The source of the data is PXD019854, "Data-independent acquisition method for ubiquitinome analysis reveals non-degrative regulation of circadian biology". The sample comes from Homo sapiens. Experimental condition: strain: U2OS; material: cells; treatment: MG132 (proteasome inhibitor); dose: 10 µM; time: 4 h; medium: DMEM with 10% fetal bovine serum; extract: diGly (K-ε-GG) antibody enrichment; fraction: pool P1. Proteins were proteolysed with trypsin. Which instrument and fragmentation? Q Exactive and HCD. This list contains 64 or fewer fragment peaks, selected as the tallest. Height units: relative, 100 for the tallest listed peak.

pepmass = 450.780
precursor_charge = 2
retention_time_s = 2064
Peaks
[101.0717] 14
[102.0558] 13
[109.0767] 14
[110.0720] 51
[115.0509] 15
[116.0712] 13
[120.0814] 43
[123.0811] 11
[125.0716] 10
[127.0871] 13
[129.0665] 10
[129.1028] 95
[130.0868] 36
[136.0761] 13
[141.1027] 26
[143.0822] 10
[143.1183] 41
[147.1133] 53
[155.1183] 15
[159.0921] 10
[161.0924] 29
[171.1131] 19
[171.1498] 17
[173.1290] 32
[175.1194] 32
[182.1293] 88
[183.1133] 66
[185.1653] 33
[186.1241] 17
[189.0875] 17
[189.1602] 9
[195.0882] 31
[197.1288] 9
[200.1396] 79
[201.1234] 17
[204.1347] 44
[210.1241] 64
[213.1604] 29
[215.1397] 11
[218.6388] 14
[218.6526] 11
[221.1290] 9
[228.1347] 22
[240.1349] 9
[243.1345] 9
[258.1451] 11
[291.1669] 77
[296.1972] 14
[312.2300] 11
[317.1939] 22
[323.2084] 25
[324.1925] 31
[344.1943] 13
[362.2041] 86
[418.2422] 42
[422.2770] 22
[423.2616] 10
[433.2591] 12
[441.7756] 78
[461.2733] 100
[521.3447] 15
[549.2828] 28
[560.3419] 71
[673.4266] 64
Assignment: QVIVVASGK [secure]
Mods: none | Molecular formula: C40H73N11O12 | Share of listed intensity explained: 60% | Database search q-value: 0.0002 | From protein: Iron-sulfur cluster transfer protein NUBPL (NUBPL, Q8TB37) | Location: 68-76 | Neutral mass: 899.545 Da | Residues the ladder does not order: Q1-V2
Marked peaks:
101.0717: a1
129.1028: y1-H2O
130.0868: y1-NH3
143.1183: internal VA-CO
147.1133: y1
171.1131: internal VA
185.1653: internal VI-CO
186.1241: y2-H2O
200.1396: a2
204.1347: y2
210.1241: b2-H2O
213.1604: internal VI
228.1347: b2
240.1349: internal VAS-H2O
258.1451: internal VAS
291.1669: y3
312.2300: internal VIV
323.2084: b3-H2O
324.1925: b3-NH3
344.1943: y4-H2O
362.2041: y4
422.2770: b4-H2O
423.2616: b4-NH3
441.7756: p-H2O^2
461.2733: y5
521.3447: b5-H2O
560.3419: y6
673.4266: y7